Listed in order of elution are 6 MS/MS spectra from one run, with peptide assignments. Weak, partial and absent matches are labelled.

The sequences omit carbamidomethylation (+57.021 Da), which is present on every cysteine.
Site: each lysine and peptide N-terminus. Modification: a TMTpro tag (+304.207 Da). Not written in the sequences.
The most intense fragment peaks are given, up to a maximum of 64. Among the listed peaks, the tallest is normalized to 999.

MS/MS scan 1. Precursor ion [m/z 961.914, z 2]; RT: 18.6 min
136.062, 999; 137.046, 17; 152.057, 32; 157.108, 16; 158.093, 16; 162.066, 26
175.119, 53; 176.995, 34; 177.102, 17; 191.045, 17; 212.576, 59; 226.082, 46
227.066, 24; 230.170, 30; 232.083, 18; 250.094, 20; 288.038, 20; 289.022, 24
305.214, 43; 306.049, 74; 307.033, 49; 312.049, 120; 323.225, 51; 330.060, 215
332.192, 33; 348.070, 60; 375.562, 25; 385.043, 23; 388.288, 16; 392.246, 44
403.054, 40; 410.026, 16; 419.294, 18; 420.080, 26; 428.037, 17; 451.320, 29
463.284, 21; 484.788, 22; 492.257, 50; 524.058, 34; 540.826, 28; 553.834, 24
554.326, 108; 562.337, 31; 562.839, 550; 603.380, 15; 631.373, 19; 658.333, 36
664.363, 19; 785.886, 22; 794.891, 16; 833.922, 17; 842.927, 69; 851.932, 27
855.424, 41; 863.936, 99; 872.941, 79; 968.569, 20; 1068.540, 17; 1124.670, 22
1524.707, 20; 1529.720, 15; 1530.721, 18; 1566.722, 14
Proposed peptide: SGSYSGRS[Phospho]PS[Phospho]PYGR with an M+1 precursor
Match probability: 40%
Alternatives: SGS[Phospho]YSGRSPS[Phospho]PYGR with an M+1 precursor, 15%; SGSYS[Phospho]GRSPS[Phospho]PYGR with an M+1 precursor, 10%
Too few site-determining ions to place the modification firmly.
Fragment ions, assuming the first:
175.12  y1
492.26  y4
392.25  b1
305.21  whole tag
658.33  y6-H3PO4
1068.54  b8-H3PO4
158.09  y1-NH3
157.11  y1-H2O

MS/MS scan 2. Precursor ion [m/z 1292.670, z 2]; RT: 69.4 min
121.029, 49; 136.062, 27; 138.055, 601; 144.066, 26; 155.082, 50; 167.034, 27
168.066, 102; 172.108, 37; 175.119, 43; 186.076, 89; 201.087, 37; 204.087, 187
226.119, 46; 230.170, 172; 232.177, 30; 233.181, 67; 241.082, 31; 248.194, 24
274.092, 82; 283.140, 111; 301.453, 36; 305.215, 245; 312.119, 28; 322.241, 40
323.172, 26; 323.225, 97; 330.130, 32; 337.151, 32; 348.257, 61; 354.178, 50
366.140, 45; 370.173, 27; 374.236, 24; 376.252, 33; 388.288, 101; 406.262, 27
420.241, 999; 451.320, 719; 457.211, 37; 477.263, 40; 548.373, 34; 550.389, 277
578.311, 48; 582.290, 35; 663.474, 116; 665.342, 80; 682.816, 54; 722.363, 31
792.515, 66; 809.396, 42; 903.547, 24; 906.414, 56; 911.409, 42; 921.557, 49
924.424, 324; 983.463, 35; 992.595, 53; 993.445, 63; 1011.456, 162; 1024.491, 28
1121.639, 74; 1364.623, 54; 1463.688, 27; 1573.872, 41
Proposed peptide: N[Deamidated]GTSGSDSPGQAVEAEEIVK
Match probability: 99%
Modifications: deamidation on N1; Monoisotopic mass: 2583.3161 Da; Source protein: CTD small phosphatase-like protein 2 (Ctdspl2, Q8BG15); Location: 158-177
Fragment ions:
420.24  b1
451.32  y1
924.42  b7
550.39  y2
305.22  whole tag
1011.46  b8
663.47  y3
283.14  internal PGQ
665.34  b4
1121.64  y7
792.52  y4
993.45  b8-H2O
906.41  b7-H2O
1364.62  b12
992.60  y6
155.08  internal PG
354.18  internal PGQA
921.56  y5
578.31  b3
809.40  b6
1573.87  y12
477.26  b2
201.09  internal EA
582.29  internal PGQAVE
983.46  a8
330.13  internal EAE
722.36  b5
312.12  internal EAE-H2O
370.17  internal SPGQ
1463.69  b13
903.55  y5-H2O

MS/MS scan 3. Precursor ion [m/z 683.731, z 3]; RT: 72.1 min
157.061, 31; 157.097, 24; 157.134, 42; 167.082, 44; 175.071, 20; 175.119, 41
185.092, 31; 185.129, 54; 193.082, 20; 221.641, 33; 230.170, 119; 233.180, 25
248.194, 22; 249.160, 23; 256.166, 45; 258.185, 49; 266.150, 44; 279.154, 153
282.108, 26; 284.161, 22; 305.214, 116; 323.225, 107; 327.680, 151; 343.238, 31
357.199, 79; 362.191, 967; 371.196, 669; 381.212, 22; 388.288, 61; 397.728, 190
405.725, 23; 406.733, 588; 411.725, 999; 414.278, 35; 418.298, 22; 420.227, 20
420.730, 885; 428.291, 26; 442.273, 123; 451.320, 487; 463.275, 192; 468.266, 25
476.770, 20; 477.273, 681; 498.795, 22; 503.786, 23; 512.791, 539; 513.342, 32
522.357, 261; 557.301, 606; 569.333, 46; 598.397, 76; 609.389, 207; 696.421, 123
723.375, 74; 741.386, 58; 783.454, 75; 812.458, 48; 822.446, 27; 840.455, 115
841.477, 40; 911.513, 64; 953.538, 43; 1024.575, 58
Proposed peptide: HDPSVIAIAGSSSAK with an M+1 precursor
Match probability: 99%
Modifications: only the fixed ones; Monoisotopic mass: 2047.1559 Da; Source protein: Nuclear pore complex protein Nup160 (Nup160, Q9Z0W3); Location: 1165-1179
Fragment ions:
411.73  b5-H2O^2
362.19  b4-H2O^2
420.73  b5^2
477.27  b6^2
371.20  b4^2
557.30  b2
512.79  b7^2
451.32  y1
522.36  y2
609.39  y3
279.15  b2^2
327.68  b3^2
442.27  b1
696.42  y4
305.21  whole tag
840.46  b5
783.45  y5
723.38  b4-H2O
911.51  y7
1024.58  b7
741.39  b4
185.13  internal IA
812.46  a5
569.33  b8^2
256.17  internal AIA
167.08  internal PS-H2O
266.15  internal PSV-H2O
953.54  b6
157.13  internal IA-CO
414.28  a1
221.64  b1^2
185.09  internal PS
157.06  internal SS-H2O
822.45  b5-H2O
468.27  b6-H2O^2
157.10  internal PS-CO
503.79  b7-H2O^2
284.16  internal PSV
175.07  internal SS

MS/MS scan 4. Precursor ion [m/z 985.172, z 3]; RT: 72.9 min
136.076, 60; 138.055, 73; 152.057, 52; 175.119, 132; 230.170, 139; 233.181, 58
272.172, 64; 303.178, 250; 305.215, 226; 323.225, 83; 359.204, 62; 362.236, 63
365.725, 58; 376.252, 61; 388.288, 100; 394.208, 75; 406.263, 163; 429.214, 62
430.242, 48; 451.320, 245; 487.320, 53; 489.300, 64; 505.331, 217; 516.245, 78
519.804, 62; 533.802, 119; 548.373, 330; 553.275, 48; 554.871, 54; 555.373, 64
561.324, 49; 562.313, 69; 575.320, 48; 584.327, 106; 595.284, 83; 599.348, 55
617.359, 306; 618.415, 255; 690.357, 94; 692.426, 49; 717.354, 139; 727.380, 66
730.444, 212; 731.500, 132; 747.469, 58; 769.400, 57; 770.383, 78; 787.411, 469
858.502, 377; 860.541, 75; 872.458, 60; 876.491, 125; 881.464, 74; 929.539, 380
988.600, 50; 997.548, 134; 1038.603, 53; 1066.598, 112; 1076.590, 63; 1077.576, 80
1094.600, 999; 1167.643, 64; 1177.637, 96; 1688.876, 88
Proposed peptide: PSQLQAHTPASQQT[Phospho]PPLPPYASPR
Match probability: 95%
Modifications: phosphorylation on T14; Monoisotopic mass: 2952.4820 Da; Source protein: Paired amphipathic helix protein Sin3a (Sin3a, Q60520); Location: 253-276
Fragment ions:
1094.60  y10
787.41  y7
929.54  b6
858.50  b5
617.36  b3
305.22  whole tag
730.44  b4
997.55  y9
175.12  y1
533.80  b7^2
1066.60  b7
584.33  b8^2
1177.64  y11-H3PO4
690.36  y6
1688.88  y16-H3PO4
1077.58  y10-NH3
516.25  internal PPYAS
770.38  y7-NH3
394.21  y7^2
881.46  b14-H3PO4^2
489.30  b2
1167.64  b8
272.17  y2
1076.59  y10-H2O
429.21  internal PPYA
359.20  y3
136.08  immonium Y
769.40  y7-H2O
599.35  b3-H2O
1038.60  a7
430.24  y4
575.32  b8-H2O^2

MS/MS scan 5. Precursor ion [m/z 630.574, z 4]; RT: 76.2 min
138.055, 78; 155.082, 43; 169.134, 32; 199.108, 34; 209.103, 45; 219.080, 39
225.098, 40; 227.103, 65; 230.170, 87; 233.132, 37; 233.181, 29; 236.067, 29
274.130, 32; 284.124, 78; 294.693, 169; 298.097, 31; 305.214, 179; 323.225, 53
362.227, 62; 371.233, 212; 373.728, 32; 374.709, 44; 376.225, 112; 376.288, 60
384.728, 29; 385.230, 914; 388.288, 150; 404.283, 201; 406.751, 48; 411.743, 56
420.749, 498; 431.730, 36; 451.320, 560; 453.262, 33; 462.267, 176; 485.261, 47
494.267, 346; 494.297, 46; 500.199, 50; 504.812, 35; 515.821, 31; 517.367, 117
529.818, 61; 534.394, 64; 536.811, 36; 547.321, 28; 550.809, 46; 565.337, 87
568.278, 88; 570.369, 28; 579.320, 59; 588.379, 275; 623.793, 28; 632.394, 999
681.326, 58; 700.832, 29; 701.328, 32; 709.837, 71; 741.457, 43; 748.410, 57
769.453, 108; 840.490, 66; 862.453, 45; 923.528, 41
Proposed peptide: VLDHAM[Oxidation]IGPEGTDNCHK with an M+1 precursor
Match probability: 99%
Modifications: oxidation on M6; Monoisotopic mass: 2517.2601 Da; Source protein: Beta-catenin-like protein 1 (Ctnnbl1, Q9CWL8); Location: 356-372
Fragment ions:
632.39  b3
385.23  b4^2
451.32  y1
420.75  b5^2
494.27  b6^2
588.38  y2
404.28  b1
305.21  whole tag
294.69  y2^2
517.37  b2
376.23  b4-H2O^2
769.45  b4
568.28  y7^2
284.12  internal GPE
709.84  y10^2
840.49  b5
227.10  internal PE
376.29  a1
579.32  b8^2
681.33  y9^2
748.41  y3
411.74  b5-H2O^2
500.20  internal PEGTD
485.26  b6-H2O^2
550.81  b7^2
862.45  y4
209.10  internal HA
374.71  y3^2
155.08  internal GP
741.46  a4
923.53  b6-CH4SO
219.08  internal AM[Oxidation]
431.73  y4^2
199.11  internal PE-CO
701.33  y10-NH3^2
298.10  internal CH
700.83  y10-H2O^2
570.37  y2-H2O
623.79  y8-H2O^2

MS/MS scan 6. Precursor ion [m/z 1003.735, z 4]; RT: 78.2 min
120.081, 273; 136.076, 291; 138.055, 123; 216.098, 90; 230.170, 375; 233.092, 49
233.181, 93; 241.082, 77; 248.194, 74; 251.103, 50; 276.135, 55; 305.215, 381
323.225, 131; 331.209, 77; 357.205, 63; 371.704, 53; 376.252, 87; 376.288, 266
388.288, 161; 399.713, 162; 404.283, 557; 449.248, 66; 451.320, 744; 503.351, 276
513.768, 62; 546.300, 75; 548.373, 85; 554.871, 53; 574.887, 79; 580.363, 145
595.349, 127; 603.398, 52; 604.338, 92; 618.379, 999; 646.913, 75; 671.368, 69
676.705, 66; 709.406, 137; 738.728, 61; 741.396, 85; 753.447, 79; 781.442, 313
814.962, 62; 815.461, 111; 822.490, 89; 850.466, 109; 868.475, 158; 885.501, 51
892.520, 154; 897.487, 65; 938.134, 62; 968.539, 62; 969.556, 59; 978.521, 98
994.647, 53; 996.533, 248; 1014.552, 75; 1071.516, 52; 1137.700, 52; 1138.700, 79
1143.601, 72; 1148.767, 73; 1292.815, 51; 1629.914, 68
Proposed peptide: VVDYSQFQES[Phospho]DDADEDYGRDSGPPAKK with an M+1 precursor
Match probability: 98%
Modifications: phosphorylation on S10; Monoisotopic mass: 4009.9040 Da; Source protein: Nuclear ubiquitous casein and cyclin-dependent kinase substrate 1 (Nucks1, Q80XU3); Location: 10-36
Fragment ions:
618.38  b3
451.32  y1
404.28  b1
305.22  whole tag
781.44  b4
136.08  immonium Y
503.35  b2
120.08  immonium F
376.29  a1
996.53  b6
868.48  b5
892.52  y11^2
595.35  y11^3
850.47  b5-H2O
978.52  b6-H2O
216.10  internal SQ
574.89  y5^2
753.45  a4
1014.55  y13^2
646.91  y7^2
1148.77  y5
1143.60  b7
676.71  y13^3
968.54  a6
738.73  y15^3
276.14  internal QF
603.40  y6^2
1292.82  y7
251.10  internal YS
233.09  internal YS-H2O

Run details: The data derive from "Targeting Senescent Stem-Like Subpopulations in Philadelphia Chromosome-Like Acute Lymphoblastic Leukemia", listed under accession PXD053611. The origin of the sample is Mus musculus. The sample: run type: fraction series; material: leukemia cells from xenograft; health: CRLF2-rearranged Ph-like B-cell acute lymphoblastic leukemia; treatment: ruxolitinib in vivo; extract: TiO2 phosphopeptide enrichment; mixed channels: ruxolitinib 0, 3, 7, 28, 56 days in two xenograft models; fraction: 19. Cleaved with trypsin. Recorded with HCD fragmentation (instrument: Q Exactive HF).